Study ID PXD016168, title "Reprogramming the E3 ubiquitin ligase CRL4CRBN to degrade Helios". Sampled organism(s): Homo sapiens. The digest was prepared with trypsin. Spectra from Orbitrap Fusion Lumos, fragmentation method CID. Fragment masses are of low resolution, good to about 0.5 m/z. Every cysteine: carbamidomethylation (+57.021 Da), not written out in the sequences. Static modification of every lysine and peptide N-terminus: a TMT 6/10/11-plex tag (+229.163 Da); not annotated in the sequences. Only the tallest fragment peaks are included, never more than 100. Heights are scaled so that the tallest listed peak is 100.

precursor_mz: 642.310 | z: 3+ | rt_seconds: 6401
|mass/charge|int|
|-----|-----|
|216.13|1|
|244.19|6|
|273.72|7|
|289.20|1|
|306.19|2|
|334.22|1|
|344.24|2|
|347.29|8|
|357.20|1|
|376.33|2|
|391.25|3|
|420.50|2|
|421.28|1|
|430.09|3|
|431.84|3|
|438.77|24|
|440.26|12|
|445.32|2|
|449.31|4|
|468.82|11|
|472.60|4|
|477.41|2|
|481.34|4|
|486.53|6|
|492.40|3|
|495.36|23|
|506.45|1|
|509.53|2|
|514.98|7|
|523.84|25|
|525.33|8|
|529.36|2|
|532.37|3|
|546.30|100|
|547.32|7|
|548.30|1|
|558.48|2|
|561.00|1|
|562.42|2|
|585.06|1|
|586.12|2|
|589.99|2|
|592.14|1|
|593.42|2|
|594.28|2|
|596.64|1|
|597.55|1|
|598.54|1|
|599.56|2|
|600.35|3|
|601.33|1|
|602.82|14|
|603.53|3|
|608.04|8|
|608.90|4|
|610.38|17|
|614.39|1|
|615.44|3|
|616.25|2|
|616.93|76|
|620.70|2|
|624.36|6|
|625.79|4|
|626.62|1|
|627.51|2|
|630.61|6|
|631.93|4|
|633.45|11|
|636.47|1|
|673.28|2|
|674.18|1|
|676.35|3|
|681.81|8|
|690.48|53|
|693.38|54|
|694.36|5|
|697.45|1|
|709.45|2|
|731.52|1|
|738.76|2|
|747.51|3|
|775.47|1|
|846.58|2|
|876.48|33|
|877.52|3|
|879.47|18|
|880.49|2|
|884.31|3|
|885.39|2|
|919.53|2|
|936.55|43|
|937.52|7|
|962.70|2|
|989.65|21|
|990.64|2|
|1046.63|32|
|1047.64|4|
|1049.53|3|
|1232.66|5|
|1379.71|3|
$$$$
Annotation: y3 +CNR (449.31) | y4 +P (546.30) | y4++ (273.72) | y5 +F (693.38) | y5++ (347.29) | y6 +W (879.47) | y6++ (440.26) | y7 +G (936.55) | y7++ (468.82) | y8 +I (1049.53) | y8++ (525.33) | y9++ +E (589.99) | b1 +N (344.24) | b2 +T (445.32) | b3 +S (532.37) | b4 +T (633.45) | b5 +N (747.51) | b6 +E (876.48) | b6++ (438.77) | b7 +I (989.65) | b7++ (495.36) | b8 +G (1046.63) | b8++ (523.84) | b9 +W (1232.66) | b9++ (616.93) | b10 +F (1379.71) | b10++ (690.48) | y4-NH3 (529.36) | y5-NH3 (676.35) | b4-H2O (615.44) | b8-H2O++ (514.98) | b9-H2O++ (608.04) | y4 isotope (547.32) | y5 isotope (694.36) | b6 isotope (877.52) | y6 isotope (880.49) | y7 isotope (937.52) | b7 isotope (990.64) | b8 isotope (1047.64)
What it could be:
* NTSTNEIGWFPCNR: 99%
Monoisotopic mass: 1923.9100 Da
Explained intensity: 79%
Source protein: Proto-oncogene vav (VAV1, P15498)
Residues: 641-654
Species: Homo sapiens
Neutral mass: 1923.908 Da